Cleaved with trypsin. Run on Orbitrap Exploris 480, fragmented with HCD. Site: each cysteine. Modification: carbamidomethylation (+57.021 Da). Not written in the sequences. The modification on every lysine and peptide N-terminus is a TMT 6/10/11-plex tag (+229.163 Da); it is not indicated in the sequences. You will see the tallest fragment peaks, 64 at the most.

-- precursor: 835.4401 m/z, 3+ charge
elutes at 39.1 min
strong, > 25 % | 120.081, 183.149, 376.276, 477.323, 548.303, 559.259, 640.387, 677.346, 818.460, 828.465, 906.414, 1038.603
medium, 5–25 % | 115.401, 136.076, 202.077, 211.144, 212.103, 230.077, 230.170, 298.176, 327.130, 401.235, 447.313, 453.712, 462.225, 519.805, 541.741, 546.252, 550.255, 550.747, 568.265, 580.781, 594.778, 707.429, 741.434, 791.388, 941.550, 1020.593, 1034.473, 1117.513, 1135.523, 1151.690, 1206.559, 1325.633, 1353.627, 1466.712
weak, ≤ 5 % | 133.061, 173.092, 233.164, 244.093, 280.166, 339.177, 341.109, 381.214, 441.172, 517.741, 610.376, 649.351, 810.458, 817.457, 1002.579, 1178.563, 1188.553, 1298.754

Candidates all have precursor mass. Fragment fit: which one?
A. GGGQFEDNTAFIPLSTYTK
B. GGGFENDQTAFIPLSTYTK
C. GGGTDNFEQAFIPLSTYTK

B; GGGFENDQTAFIPLSTYTK. Matching the b and y ions to the spectrum gives 16 for A, 20 for B and 15 for C.

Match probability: 0.99
Marked peaks: 120.08 [immonium F]; 136.08 [immonium Y]; 173.09 [internal TA]; 183.15 [internal IP-CO]; 211.14 [internal IP]; 230.08 [internal ND]; 230.17 [intact tag]; 244.09 [internal EN]; 280.17 [internal PLS-H2O]; 298.18 [internal PLS]; 376.28 [y1]; 401.24 [b3]; 477.32 [y2]; 519.81 [y7++]; 548.30 [b4]; 640.39 [y3]; 649.35 [a5]; 677.35 [b5]; 741.43 [y4]; 791.39 [b6]; 810.46 [y5-H2O]; 828.47 [y5]; 906.41 [b7]; 941.55 [y6]; 1020.59 [y7-H2O]; 1034.47 [b8]; 1038.60 [y7]; 1117.51 [b9-H2O]; 1135.52 [b9]; 1151.69 [y8]; 1178.56 [a10]; 1188.55 [b10-H2O]; 1206.56 [b10]; 1298.75 [y9]; 1325.63 [a11]; 1353.63 [b11]; 1466.71 [b12]